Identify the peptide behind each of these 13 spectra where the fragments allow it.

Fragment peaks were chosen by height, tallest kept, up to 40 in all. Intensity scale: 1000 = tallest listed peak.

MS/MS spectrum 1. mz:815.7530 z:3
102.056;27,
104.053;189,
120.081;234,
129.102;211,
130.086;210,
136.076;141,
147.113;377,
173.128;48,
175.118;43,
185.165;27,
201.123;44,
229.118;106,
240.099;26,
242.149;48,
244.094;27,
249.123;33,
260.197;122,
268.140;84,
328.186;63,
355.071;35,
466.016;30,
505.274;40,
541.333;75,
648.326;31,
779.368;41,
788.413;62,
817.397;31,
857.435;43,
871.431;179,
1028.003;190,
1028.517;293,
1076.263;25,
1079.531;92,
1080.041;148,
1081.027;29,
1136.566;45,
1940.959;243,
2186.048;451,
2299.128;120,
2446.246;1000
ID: (-17.03)-QRFEVIDSENLREIVENMIK, probability 0.90
Mods: cyclisation to pyroglutamate on the N-terminus
Explained intensity: 56%
Cleavages seen: 6 of 19
Source protein: Protein translocase subunit SecA (secA, P28366)
Protein positions: 613-632
Species: Bacillus subtilis
Identified fragments: 102.056 (Imm-E) | 104.053 (Imm-M) | 120.081 (Imm-F) | 129.102 (y1-H2O) | 130.086 (y1-NH3) | 147.113 (y1) | 201.123 (internal-EV-CO) | 229.118 (internal-EV) | 244.094 (internal-EN) | 260.197 (y2) | 268.140 (b2) | 328.186 (internal-VID) | 505.274 (y4) | 871.431 (b7) | 1028.003 (b17(2+)) | 1081.027 (y18-NH3(2+)) | 1940.959 (b16) | 2186.048 (b18) | 2299.128 (b19)

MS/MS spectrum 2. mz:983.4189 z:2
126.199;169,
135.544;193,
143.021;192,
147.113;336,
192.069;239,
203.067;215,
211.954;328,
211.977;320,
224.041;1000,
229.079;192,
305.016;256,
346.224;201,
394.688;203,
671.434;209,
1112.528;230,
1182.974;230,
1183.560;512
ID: SDSDAGSYADSYSSQQGIK, probability 0.60; or something else, probability 0.40
Identified fragments: 147.113 (y1) | 203.067 (b2) | 1112.528 (y10) | 1183.560 (y11)

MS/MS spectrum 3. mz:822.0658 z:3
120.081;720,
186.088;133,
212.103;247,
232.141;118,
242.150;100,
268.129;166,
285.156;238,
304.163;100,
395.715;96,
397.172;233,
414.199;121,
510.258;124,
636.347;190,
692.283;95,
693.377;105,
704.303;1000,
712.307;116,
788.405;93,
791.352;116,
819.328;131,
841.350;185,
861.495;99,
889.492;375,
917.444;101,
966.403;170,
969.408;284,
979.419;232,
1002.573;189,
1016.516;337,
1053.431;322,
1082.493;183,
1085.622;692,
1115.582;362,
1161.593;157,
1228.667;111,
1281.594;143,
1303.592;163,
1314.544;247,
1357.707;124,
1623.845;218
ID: IADYHFTTLVPNLGMVETDDGR, probability 0.60; or something else, probability 0.40
Identified fragments: 120.081 (Imm-F) | 232.141 (y2) | 692.283 (y6) | 791.352 (y7) | 979.419 (y9) | 1161.593 (b10) | 1303.592 (y12)

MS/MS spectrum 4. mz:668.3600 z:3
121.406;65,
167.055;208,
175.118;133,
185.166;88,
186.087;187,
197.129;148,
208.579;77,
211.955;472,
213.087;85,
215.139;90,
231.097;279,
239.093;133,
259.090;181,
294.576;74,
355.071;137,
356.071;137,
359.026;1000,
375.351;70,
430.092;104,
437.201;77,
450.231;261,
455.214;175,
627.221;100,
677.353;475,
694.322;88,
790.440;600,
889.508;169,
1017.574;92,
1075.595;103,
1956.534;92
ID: EELTLTEIGQVLNLSTSR, probability 0.90
Mods: none
Explained intensity: 47%
Cleavages seen: 7 of 17
Source protein: RNA polymerase sigma-D factor (sigD, P10726)
Protein positions: 216-233
Species: Bacillus subtilis
Identified fragments: 175.118 (y1) | 186.087 (internal-GQ) | 197.129 (internal-LT-H2O) | 215.139 (internal-LT) | 231.097 (a2) | 259.090 (b2) | 450.231 (y4) | 455.214 (b4-H2O) | 677.353 (y6) | 790.440 (y7) | 889.508 (y8) | 1017.574 (y9)

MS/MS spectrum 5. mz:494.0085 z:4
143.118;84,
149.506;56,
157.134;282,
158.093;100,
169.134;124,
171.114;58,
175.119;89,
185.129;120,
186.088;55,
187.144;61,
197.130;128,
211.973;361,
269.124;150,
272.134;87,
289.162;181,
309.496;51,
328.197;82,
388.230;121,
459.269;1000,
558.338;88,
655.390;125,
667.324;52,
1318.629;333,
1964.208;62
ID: VLEGKQFAFFTDESKAR, probability 0.60; or something else, probability 0.40
Identified fragments: 158.093 (y1-NH3) | 175.119 (y1) | 328.197 (b6(2+)) | 655.390 (b6) | 1318.629 (y11)

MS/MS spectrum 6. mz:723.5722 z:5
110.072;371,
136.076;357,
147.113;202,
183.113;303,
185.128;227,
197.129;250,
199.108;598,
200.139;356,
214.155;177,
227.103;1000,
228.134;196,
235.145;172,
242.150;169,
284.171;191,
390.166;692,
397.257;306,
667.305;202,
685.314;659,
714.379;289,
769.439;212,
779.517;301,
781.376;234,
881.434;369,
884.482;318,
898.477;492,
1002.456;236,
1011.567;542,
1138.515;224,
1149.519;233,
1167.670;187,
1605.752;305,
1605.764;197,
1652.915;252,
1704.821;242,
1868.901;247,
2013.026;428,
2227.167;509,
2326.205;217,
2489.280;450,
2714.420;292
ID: QLAEENLTPEYVTIDIAHGHSNAVIEMIQHLK, probability 0.90
Mods: none
Explained intensity: 66%
Cleavages seen: 10 of 31
Source protein: GMP reductase (guaC, O05269)
Protein positions: 104-135
Species: Bacillus subtilis
Identified fragments: 110.072 (Imm-H) | 136.076 (Imm-Y) | 147.113 (y1) | 185.128 (internal-LA) | 199.108 (internal-TP) | 200.139 (internal-NL-CO) | 214.155 (a2) | 227.103 (internal-PE) | 228.134 (internal-NL) | 242.150 (b2) | 390.166 (internal-PEY) | 397.257 (y3) | 667.305 (b6-H2O) | 685.314 (b6) | 769.439 (y6) | 781.376 (b7-NH3) | 881.434 (b8-H2O) | 898.477 (y7) | 1011.567 (y8) | 2013.026 (y18) | 2227.167 (y20) | 2489.280 (y22)

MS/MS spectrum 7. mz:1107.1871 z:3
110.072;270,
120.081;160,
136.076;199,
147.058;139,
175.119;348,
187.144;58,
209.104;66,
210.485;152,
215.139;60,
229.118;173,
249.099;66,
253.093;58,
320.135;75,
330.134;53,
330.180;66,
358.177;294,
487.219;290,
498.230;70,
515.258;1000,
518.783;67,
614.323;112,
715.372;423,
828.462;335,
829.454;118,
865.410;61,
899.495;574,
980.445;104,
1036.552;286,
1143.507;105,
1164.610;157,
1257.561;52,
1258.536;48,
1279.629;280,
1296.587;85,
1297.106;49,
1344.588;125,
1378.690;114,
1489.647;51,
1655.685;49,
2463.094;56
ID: [-17.0265]-QFVELQHDYNSYFC[+71.0371]IVDQHAITVPQDR, probability 0.90
Source protein: Tryptophan--tRNA ligase (trpS, P21656)
Protein positions: 26-52
Species: Bacillus subtilis
Identified fragments: 110.072 (Imm-H) | 120.081 (Imm-F) | 136.076 (Imm-Y) | 175.119 (y1) | 187.144 (internal-IT-CO) | 209.104 (internal-HA) | 215.139 (internal-IT) | 229.118 (internal-VE) | 253.093 (internal-HD) | 330.180 (a3) | 358.177 (b3) | 487.219 (b4) | 498.230 (y4-NH3) | 515.258 (y4) | 518.783 (y9(2+)) | 614.323 (y5) | 715.372 (y6) | 828.462 (y7) | 865.410 (b7) | 899.495 (y8) | 980.445 (b8) | 1036.552 (y9) | 1143.507 (b9) | 1164.610 (y10) | 1257.561 (b10) | 1279.629 (y11) | 1296.587 (y21(2+)) | 1344.588 (b11) | 1378.690 (y12) | 1489.647 (b12-H2O)

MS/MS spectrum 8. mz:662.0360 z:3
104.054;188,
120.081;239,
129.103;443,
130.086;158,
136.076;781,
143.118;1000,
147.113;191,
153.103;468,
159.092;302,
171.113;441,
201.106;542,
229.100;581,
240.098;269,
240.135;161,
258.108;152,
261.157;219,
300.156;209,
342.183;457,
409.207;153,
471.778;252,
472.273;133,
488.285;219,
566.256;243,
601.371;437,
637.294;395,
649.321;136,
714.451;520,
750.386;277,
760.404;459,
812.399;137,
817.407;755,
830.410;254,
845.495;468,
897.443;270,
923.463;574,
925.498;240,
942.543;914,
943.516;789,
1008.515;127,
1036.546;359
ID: WSEKPTTLVPMILNNIK, probability 0.90
Mods: none
Explained intensity: 35%
Cleavages seen: 7 of 16
Source protein: Rifampicin phosphotransferase (rph, O34309)
Protein positions: 594-610
Species: Bacillus subtilis
Identified fragments: 104.054 (Imm-M) | 129.103 (y1-H2O) | 130.086 (y1-NH3) | 147.113 (y1) | 159.092 (Imm-W) | 300.156 (internal-PTT) | 342.183 (internal-PMI) | 471.778 (y8(2+)) | 488.285 (y4) | 601.371 (y5) | 714.451 (y6) | 812.399 (b7-H2O) | 830.410 (b7) | 845.495 (y7) | 942.543 (y8)

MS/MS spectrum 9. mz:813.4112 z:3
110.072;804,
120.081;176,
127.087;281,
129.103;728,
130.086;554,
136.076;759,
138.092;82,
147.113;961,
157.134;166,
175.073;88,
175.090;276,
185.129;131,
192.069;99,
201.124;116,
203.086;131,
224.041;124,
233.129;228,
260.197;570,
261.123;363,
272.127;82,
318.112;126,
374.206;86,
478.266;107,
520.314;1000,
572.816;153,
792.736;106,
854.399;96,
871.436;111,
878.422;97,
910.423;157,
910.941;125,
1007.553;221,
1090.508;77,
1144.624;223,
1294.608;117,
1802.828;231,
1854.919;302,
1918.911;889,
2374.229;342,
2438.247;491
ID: SDIGRENVM[+15.9949]YIHC[+71.0371]TLVPYIK, probability 0.90
Source protein: CTP synthase (pyrG, P13242)
Protein positions: 163-182
Species: Bacillus subtilis
Identified fragments: 110.072 (Imm-H) | 129.103 (y1-H2O) | 130.086 (y1-NH3) | 136.076 (Imm-Y) | 147.113 (y1) | 175.073 (a2) | 233.129 (internal-PY-CO) | 260.197 (y2) | 261.123 (internal-PY) | 374.206 (internal-PYI) | 520.314 (y4) | 572.816 (y9(2+)) | 854.399 (b8-NH3) | 871.436 (b8) | 910.423 (b15(2+)) | 1007.553 (y8) | 1144.624 (y9) | 1294.608 (b11) | 1802.828 (b15-NH3) | 1854.919 (b16-CH4SO) | 1918.911 (b16)

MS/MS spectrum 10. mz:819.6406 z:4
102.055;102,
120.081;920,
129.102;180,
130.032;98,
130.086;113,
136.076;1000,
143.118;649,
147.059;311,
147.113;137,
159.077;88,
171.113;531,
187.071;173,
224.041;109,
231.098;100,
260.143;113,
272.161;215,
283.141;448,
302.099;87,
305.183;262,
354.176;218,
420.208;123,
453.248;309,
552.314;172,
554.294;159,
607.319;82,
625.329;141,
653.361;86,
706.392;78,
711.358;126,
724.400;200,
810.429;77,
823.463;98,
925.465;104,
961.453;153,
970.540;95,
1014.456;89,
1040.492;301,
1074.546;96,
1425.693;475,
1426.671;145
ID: AVTPGQAVVFYDGEEC[+71.0371]LGGGTIDDVYKDGTK, probability 0.90
Source protein: tRNA-specific 2-thiouridylase MnmA (mnmA, O35020)
Protein positions: 337-367
Species: Bacillus subtilis
Identified fragments: 102.055 (Imm-E) | 120.081 (Imm-F) | 129.102 (y1-H2O) | 130.086 (y1-NH3) | 136.076 (Imm-Y) | 143.118 (a2) | 147.113 (y1) | 159.077 (internal-GT) | 171.113 (b2) | 187.071 (internal-GE) | 272.161 (b3) | 283.141 (internal-PGQ) | 302.099 (internal-DGE) | 305.183 (y3) | 354.176 (internal-PGQA) | 420.208 (y4) | 453.248 (internal-PGQAV) | 552.314 (internal-PGQAVV) | 554.294 (b6) | 607.319 (b7-H2O) | 625.329 (b7) | 706.392 (b8-H2O) | 711.358 (y6) | 724.400 (b8) | 810.429 (y7) | 823.463 (b9) | 925.465 (y8) | 970.540 (b10) | 1014.456 (y19(2+)) | 1040.492 (y9) | 1425.693 (y14)

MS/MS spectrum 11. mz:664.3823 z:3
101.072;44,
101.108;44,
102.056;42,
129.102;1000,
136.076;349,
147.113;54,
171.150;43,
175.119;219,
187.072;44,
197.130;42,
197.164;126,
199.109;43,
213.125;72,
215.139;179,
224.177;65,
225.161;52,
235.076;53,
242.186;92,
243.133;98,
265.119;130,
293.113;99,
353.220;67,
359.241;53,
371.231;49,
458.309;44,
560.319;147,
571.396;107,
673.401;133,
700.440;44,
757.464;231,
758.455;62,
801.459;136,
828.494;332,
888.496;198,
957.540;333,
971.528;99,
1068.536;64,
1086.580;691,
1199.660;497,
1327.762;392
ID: GLIKDISDPFLKLAYAAR, probability 0.60; or something else, probability 0.40
Identified fragments: 101.108 (Imm-K) | 136.076 (Imm-Y) | 175.119 (y1) | 1086.580 (b10) | 1199.660 (b11) | 1327.762 (b12)

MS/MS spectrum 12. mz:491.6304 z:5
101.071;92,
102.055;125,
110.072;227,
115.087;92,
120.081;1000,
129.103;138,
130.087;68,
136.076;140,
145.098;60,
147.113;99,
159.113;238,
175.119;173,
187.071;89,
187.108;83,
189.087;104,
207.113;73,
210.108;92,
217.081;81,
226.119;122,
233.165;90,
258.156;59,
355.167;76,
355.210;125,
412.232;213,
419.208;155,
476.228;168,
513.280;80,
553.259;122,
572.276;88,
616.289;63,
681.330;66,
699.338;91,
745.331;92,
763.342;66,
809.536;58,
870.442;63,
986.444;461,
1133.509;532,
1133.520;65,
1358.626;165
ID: RFMHHYNFPQFSVGETGPM(+15.99)R, probability 0.90
Mods: oxidation on M19
Explained intensity: 79%
Cleavages seen: 9 of 19
Source protein: Polyribonucleotide nucleotidyltransferase (pnp, P50849)
Protein positions: 376-395
Species: Bacillus subtilis
Identified fragments: 101.071 (Imm-Q) | 102.055 (Imm-E) | 110.072 (Imm-H) | 120.081 (Imm-F) | 136.076 (Imm-Y) | 159.113 (internal-SV-CO) | 175.119 (y1) | 187.071 (internal-GE) | 187.108 (internal-SV) | 210.108 (y3(2+)) | 226.119 (internal-PQ) | 258.156 (y2-CH4SO) | 355.167 (b5(2+)) | 355.210 (y3-CH4SO) | 412.232 (y4-CH4SO) | 419.208 (y3) | 476.228 (y4) | 513.280 (y5-CH4SO) | 572.276 (b4) | 699.338 (y7-CH4SO) | 745.331 (y7-H2O) | 763.342 (y7) | 986.444 (b7) | 1133.509 (b8) | 1358.626 (b10)

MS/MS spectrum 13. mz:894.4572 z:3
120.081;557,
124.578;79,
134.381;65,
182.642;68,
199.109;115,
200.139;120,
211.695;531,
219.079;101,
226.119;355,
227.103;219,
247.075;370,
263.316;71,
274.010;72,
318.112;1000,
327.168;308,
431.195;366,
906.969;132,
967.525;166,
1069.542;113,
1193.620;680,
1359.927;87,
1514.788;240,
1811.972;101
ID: DMAILPQTPEAPSGLTVHELVSYGR, probability 0.60; or something else, probability 0.40
Identified fragments: 219.079 (a2) | 247.075 (b2) | 318.112 (b3) | 327.168 (internal-PQT) | 431.195 (b4) | 1069.542 (y20(2+)) | 1514.788 (y14)

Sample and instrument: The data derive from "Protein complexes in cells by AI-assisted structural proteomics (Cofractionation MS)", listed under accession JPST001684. The sample was obtained from Bacillus subtilis subsp. subtilis str. 168. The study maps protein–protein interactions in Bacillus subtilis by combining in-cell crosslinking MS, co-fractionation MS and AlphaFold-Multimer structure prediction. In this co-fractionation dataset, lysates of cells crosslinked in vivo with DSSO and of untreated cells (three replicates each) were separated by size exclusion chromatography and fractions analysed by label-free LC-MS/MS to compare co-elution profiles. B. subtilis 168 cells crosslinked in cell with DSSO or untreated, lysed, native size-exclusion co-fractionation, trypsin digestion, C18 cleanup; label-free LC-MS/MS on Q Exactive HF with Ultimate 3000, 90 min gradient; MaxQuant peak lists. For digestion, trypsin was used.